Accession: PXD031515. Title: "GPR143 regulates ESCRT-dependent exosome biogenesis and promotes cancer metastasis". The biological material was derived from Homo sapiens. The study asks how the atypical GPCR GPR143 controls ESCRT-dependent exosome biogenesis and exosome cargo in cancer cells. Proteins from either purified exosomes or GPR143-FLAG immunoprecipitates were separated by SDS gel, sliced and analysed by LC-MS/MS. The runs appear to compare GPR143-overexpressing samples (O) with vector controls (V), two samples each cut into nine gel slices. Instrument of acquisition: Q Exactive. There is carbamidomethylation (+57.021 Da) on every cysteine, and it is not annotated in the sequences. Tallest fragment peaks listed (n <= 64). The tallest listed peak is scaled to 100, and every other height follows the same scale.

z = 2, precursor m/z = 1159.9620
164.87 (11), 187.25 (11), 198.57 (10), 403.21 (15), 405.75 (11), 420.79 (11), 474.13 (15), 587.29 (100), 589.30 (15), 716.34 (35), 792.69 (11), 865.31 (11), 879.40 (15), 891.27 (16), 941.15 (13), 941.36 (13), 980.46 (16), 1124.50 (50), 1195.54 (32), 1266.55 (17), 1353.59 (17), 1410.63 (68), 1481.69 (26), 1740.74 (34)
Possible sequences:
* EDSCSGSDAGSAAGSTYEPSPMR, probability 99%
Modified residues: only the fixed ones
Calculated monoisotopic mass: 2317.9063 Da
Precursor mass error: +1.3 ppm
Protein: HEAT repeat-containing protein 6 (HEATR6, Q6AI08)
Residues: 666-688
Species: Homo sapiens
Precursor neutral mass: 2317.909 Da
Annotated peaks:
587.29,y5
1410.63,y14
1124.50,y10
716.34,y6
1740.74,y18
1195.54,y11
1481.69,y15
1353.59,y13
1266.55,y12
980.46,y8
891.27,b9-H2O
403.21,y3
879.40,y7
474.13,b4-H2O